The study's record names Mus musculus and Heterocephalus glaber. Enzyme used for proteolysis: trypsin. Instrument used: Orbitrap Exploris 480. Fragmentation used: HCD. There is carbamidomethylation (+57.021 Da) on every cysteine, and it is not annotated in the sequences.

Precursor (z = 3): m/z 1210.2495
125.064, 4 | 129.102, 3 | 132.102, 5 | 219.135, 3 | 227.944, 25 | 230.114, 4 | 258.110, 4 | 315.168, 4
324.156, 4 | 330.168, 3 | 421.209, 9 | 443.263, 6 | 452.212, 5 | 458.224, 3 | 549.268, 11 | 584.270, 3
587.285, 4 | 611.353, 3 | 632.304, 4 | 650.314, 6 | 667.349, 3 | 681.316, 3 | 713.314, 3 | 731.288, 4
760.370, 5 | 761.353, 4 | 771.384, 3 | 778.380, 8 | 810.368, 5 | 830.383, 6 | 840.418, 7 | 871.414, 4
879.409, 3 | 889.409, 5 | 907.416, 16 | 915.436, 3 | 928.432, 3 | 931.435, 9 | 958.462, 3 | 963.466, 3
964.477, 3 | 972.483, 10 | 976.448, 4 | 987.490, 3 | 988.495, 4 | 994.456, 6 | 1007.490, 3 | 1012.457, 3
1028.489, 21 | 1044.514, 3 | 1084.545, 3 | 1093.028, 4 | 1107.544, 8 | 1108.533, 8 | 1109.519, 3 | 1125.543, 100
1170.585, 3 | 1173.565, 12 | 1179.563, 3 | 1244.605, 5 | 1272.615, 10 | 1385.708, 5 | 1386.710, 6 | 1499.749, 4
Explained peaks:
a2	129.10
y1	132.10
y2	219.14
internal QT	230.11
internal EQ	258.11
b4	315.17
internal EPP	324.16
y3-H2O	330.17
internal EPPP	421.21
b5	443.26
internal PPEQ	452.21
y4-H2O	458.22
internal PPPEQ	549.27
internal PEQTQ	584.27
b13++	587.29
b7	611.35
internal PPPEQT	650.31
internal PEQTQE	713.31
b10	840.42
y8	931.44
b21-H2O++	963.47
b21++	972.48
b11	987.49
b11 iso1	988.50
b22-NH3++	1007.49
y9	1028.49
b12	1044.51
b24-H2O++	1093.03
y10-H2O	1107.54
y10	1125.54
b13	1173.57
b26-NH3++	1179.56
b14	1272.62
b15	1385.71
b15 iso1	1386.71
b16	1499.75
What it could be:
* VGGTKPAGGDFGEVLNSTANASATATEPPPEQTQESL 90%
Modified residues: none; Formula: C153H242N42O60; Monoisotopic mass: 3627.7176 Da; Precursor error: +2.5 ppm; Protein match: Tumor protein D52 isoform X1 (Tpd52, A0AAX6SUX6); Order taken from the database: V1-T4, P6-A7, G8-D10, S17-A21, S22-E27, P30-E35